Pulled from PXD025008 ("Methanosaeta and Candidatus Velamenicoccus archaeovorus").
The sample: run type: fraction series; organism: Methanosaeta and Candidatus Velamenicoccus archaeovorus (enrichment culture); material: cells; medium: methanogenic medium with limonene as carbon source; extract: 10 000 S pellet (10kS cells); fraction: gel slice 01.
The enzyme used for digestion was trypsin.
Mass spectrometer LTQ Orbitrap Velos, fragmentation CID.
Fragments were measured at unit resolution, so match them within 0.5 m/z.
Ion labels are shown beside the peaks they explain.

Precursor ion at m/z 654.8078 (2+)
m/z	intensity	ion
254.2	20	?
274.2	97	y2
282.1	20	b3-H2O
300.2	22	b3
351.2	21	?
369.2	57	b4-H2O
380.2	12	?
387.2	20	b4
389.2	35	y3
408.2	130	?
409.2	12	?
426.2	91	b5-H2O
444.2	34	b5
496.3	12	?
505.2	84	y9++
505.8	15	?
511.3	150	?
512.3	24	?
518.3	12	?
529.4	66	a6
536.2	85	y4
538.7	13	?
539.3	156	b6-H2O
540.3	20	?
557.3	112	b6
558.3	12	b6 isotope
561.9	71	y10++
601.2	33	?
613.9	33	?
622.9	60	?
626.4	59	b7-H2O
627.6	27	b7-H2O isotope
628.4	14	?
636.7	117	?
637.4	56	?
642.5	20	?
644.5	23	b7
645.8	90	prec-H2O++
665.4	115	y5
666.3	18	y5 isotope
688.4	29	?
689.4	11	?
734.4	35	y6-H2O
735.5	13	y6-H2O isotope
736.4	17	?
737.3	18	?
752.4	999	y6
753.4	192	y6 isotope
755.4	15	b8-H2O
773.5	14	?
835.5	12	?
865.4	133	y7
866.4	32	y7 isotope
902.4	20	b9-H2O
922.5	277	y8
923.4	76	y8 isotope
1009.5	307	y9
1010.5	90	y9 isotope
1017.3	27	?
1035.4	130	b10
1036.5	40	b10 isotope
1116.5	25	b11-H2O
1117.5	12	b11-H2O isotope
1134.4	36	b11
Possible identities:
- EGISGISEM[Oxidation]DVR (prob. 99%)
Chemical formula: C52H89N15O22S
Mass error: -1.3 ppm
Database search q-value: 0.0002
Measured neutral mass: 1307.601 Da